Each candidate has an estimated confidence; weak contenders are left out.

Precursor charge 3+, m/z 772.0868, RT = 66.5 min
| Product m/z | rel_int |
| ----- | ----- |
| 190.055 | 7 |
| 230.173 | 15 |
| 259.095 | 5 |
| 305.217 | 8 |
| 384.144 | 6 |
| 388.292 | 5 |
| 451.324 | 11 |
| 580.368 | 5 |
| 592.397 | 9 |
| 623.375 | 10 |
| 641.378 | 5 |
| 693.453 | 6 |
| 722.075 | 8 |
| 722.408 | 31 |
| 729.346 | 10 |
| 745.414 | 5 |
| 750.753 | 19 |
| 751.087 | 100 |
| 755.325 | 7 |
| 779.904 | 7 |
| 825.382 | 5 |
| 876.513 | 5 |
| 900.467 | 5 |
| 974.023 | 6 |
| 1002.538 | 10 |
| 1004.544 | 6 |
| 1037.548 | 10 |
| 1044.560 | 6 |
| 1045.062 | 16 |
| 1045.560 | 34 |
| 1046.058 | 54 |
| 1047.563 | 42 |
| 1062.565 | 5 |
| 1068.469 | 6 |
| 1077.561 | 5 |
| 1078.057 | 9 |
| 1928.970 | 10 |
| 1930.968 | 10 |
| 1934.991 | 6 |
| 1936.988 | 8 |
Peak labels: 451.324 is y1; 580.368 is y2; 693.453 is y3; 190.055 is b1; 305.217 is cleaved tag
Putative IDs: {"[Acetyl]-M[Oxidation]EEVRGENEGK[TMTpro]LEK[TMTpro]": "90%"}
Modified residues: acetylation on the N-terminus, oxidation on M1, a TMTpro tag on K11 and a TMTpro tag on K14
Explained intensity: 7%
Cleavages seen: 4 of 13
Order not shown by the fragments: E2-K11

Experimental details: Species sampled: Mus musculus. The sample: run type: fraction series; material: neocortex; fraction: basic pH fraction 42. Enzymatic digestion was performed using trypsin. Acquired on Orbitrap Exploris 480 with HCD.